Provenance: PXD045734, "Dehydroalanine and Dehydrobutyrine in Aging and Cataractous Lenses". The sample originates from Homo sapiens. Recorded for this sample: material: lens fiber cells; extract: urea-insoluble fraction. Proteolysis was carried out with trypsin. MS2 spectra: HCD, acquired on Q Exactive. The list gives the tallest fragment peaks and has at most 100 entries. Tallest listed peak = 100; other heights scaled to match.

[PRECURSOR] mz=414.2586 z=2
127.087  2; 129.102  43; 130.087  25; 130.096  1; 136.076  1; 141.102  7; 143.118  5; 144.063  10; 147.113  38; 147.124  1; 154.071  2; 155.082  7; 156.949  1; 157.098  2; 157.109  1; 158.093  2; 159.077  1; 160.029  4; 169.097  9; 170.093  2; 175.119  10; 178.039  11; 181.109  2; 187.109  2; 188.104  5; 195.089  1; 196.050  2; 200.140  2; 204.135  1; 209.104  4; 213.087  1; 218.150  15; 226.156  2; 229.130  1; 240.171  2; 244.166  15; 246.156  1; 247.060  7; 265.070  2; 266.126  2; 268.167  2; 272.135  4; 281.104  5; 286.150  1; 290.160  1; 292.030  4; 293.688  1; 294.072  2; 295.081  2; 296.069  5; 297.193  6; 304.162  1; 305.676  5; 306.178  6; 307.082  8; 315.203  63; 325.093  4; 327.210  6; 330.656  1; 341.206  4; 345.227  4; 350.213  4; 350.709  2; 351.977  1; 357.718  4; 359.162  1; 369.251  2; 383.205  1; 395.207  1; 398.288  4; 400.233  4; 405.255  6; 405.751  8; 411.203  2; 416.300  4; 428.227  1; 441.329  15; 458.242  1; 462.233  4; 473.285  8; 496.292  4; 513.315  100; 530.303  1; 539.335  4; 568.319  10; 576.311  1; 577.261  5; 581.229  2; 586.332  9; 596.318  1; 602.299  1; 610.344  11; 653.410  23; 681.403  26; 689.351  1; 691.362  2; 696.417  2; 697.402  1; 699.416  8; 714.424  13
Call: IKRDPAK
Confidence in the match: 0.99
Chemical formula: C36H66N12O10
Mass error: +0.2 ppm
Cleavages seen: 6 of 6
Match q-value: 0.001
Species: Homo sapiens
Precursor neutral mass: 826.503 Da
Residues whose order the peaks leave open: none
Fragment assignments:
| m/z | ion |
|---|---|
| 129.102 | y1-H2O |
| 130.087 | y1-NH3 |
| 141.102 | internal-PA-CO |
| 147.113 | y1 |
| 169.097 | internal-PA |
| 200.140 | y2-H2O |
| 213.087 | internal-DP |
| 218.150 | y2 |
| 272.135 | internal-RD |
| 297.193 | y3-H2O |
| 315.203 | y3 |
| 341.206 | b6++ |
| 357.718 | y6++ |
| 398.288 | b3 |
| 400.233 | internal-KRD |
| 405.255 | p-H2O++ |
| 496.292 | b4-NH3 |
| 513.315 | b4 |
| 568.319 | y5-H2O |
| 586.332 | y5 |
| 653.410 | a6 |
| 681.403 | b6 |
| 696.417 | y6-H2O |
| 697.402 | y6-NH3 |
| 714.424 | y6 |